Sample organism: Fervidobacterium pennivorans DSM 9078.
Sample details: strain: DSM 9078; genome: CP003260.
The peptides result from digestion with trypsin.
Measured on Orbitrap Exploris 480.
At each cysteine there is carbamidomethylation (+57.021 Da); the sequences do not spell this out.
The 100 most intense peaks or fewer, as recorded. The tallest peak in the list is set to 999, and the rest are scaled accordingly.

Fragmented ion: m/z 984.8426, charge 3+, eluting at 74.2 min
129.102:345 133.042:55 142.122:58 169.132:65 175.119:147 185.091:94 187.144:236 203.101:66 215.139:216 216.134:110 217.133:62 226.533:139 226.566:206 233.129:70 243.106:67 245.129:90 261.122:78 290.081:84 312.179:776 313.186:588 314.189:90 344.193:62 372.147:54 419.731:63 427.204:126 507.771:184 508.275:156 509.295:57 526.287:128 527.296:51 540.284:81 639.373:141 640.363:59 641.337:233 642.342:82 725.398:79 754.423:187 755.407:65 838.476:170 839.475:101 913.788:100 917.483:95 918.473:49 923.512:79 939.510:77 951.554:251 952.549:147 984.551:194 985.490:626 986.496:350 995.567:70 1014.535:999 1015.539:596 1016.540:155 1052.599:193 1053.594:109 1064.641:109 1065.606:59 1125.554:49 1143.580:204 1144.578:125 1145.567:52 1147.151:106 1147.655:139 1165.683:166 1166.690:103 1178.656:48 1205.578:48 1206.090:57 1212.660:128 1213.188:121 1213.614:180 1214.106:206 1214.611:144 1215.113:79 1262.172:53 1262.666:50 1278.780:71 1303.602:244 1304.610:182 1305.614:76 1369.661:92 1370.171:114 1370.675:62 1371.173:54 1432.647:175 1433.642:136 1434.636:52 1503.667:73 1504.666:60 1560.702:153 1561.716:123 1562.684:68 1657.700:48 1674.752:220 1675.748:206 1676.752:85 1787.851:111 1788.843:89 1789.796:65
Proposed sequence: LTPSKPVDTLIINGAECEPYLTIDHR - 99%
Modified residues: only the fixed ones
Error: -0.1 ppm
Cleavages seen: 20 of 25
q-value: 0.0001
Protein: Ion-translocating oxidoreductase complex subunit C (rnfC, H9U9Z4)
Protein positions: 146-171
Protein's organism: Fervidobacterium pennivorans
Measured neutral mass: 2951.506 Da
Order not fixed by the main ion series: L1-T2, P3-K5, P6-D8
Explained peaks: imm C(cam) at 133.042, y1+ at 175.119, internal PS at 185.091, a2+ at 187.144, b2+ at 215.139, internal SK at 216.134, internal PY-CO at 233.129, internal NGA at 243.106, internal PY at 261.122, internal EC at 290.081, y2+ at 312.179, internal PSK at 313.186, internal PSK iso1 at 314.189, b8++ at 419.731, y3+ at 427.204, y8++ at 507.771, y8++ iso1 at 508.275, internal PVDTL at 526.287, y4+ at 540.284, internal PVDTLI at 639.373, y5+ at 641.337, y5+ iso1 at 642.342, y6+ at 754.423, b8+ at 838.476, b8+ iso1 at 839.475, y7+ at 917.483, b9+ at 939.510, y8+ at 1014.535, y8+ iso1 at 1015.539, y8+ iso2 at 1016.540, b10+ at 1052.599, b10+ iso1 at 1053.594, y9-H2O+ at 1125.554, y9+ at 1143.580, y9+ iso1 at 1144.578, b11+ at 1165.683, b11+ iso1 at 1166.690, y21++ at 1213.614, y21++ iso1 at 1214.106, y21++ iso2 at 1214.611, y21++ iso3 at 1215.113, b12+ at 1278.780, y10+ at 1303.602, y10+ iso1 at 1304.610, y10+ iso2 at 1305.614, y11+ at 1432.647, y11+ iso1 at 1433.642, y11+ iso2 at 1434.636, y12+ at 1503.667, y12+ iso1 at 1504.666, y13+ at 1560.702, y13+ iso1 at 1561.716, y14-NH3+ at 1657.700, y14+ at 1674.752, y14+ iso1 at 1675.748, y14+ iso2 at 1676.752, y15+ at 1787.851, y15+ iso1 at 1788.843